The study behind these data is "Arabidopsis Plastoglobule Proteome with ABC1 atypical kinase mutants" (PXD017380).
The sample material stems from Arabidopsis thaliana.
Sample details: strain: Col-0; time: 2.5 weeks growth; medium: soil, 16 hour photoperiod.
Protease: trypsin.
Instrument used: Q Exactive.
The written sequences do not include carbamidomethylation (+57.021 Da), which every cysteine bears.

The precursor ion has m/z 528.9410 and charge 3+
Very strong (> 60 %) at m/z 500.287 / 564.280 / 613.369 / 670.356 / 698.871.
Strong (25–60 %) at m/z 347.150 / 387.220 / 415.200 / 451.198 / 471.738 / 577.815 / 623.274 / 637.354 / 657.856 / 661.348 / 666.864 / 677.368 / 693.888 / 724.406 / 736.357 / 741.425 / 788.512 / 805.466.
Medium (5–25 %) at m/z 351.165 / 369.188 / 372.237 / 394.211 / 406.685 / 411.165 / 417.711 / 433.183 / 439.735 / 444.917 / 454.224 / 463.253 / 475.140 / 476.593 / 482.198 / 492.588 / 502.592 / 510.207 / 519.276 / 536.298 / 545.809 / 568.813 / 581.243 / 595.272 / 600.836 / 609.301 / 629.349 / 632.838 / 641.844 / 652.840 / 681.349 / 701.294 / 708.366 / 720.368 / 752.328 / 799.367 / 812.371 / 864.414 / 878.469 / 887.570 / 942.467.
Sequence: unassigned
Measured neutral mass: 1583.801 Da